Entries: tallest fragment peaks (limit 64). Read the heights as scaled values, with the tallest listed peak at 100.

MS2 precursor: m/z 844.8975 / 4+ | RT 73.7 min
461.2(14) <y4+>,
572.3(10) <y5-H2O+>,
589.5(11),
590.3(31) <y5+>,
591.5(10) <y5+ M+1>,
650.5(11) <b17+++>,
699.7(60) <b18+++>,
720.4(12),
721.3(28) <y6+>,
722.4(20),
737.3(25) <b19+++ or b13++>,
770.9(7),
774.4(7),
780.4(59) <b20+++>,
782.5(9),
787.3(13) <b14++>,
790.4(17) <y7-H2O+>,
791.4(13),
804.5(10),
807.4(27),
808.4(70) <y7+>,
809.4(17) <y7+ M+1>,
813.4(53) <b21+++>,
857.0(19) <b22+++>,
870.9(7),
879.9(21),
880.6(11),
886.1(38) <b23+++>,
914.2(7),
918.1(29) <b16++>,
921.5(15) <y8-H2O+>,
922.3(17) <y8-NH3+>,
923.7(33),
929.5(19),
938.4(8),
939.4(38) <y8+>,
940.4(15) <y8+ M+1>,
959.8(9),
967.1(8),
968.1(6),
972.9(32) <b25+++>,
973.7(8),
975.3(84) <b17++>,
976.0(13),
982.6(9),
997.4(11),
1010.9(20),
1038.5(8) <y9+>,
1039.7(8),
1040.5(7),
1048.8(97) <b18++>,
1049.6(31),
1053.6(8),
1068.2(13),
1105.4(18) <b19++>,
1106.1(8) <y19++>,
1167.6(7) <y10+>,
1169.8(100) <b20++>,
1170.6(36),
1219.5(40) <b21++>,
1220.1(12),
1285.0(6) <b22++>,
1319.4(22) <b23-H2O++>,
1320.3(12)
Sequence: GRFPLYNLGFGHNVDFNFLEVMSMENN[+0.9840]GR with an M+1 precursor (confidence 45%) or GRFPLYNLGFGHNVDFN[+0.9840]FLEVMSMENN[+0.9840]GR (confidence 15%) or GRFPLYNLGFGHN[+0.9840]VDFNFLEVMSMENN[+0.9840]GR (confidence 10%) or GRFPLYN[+0.9840]LGFGHNVDFNFLEVMSMENN[+0.9840]GR (confidence 5%)
Observed mass: 3375.561 Da (M+1 peak)

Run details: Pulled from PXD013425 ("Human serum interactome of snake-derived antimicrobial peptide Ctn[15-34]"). This one is from Homo sapiens. Proteins were subjected to digestion with trypsin. Mass spectrometer: LTQ Orbitrap Velos. Fragmentation method: CID. Fragments were measured at unit resolution, so match them within 0.5 m/z.